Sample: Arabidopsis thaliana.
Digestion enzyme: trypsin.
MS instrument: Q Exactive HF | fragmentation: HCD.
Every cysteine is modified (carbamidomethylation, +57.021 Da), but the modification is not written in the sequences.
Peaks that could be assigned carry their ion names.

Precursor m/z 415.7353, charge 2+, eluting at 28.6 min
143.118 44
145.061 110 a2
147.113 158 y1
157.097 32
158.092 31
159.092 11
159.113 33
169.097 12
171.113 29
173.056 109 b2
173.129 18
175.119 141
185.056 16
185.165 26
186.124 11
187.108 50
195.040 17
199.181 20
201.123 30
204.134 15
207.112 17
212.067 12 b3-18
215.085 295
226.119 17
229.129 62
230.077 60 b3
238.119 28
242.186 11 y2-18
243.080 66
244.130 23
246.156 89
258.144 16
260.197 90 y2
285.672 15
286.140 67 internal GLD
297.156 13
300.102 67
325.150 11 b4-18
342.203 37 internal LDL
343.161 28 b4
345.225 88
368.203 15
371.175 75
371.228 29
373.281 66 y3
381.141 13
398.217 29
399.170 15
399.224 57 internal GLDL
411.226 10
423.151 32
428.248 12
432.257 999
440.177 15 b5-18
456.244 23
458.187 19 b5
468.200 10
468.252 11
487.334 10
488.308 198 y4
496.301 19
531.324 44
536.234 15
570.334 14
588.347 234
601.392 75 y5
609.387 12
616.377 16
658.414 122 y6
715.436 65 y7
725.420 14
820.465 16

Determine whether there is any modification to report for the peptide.
No, there is none to report.

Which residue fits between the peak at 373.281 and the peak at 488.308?
The gap amounts to 115.027; the matching residue is aspartate (D) at residue mass 115.027.

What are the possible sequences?
DGGLDLIK
Est. probability: 99%
Lower-ranked matches: none

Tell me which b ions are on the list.
b2, b3, b4 and b5.

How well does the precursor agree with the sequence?
Since the calculated m/z is 415.7345, the error works out to +1.8 ppm.

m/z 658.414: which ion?
The peak at m/z 658.414 comes from y6, that is, the last 6 residues (GLDLIK), charge 1+.